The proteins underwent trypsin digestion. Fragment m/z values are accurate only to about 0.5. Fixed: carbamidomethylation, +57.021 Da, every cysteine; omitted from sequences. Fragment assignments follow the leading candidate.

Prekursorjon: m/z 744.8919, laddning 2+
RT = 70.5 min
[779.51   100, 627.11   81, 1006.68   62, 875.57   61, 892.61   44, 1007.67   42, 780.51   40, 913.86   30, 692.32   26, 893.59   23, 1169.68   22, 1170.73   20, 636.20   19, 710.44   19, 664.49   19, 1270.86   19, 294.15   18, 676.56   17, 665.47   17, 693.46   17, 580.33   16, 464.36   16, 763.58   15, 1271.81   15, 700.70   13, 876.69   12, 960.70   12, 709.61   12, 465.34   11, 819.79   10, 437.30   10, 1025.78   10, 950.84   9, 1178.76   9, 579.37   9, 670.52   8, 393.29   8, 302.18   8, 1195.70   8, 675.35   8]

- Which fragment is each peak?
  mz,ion
294.15,y2 +FK
393.29,y3 +V
464.36,y4 +A
664.49,y6 +SL
779.51,y7 +D
892.61,y8 +I
1006.68,y9 +N
1169.68,y10 +Y
1270.86,y11 +T
636.20,y11^2
709.61,y12^2 +F
710.44,b6
1195.70,b11
875.57,y8-NH3
627.11,y11-H2O^2
302.18,b3-H2O
579.37,b5-H2O
580.33,b5-NH3
692.32,b6-H2O
780.51,y7 13C
876.69,y8-NH3 13C
893.59,y8 13C
1007.67,y9 13C
1170.73,y10 13C
1271.81,y11 13C

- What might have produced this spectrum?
  AFTYNIDSLAVFK (99%)

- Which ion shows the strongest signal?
  It is y7 at m/z 779.51: the last 7 residues (DSLAVFK), charge 1+.

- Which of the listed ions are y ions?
  y2, y3, y4, y6, y7, y8, y9, y10, y11 and y12.

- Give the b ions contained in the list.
  b6 and b11.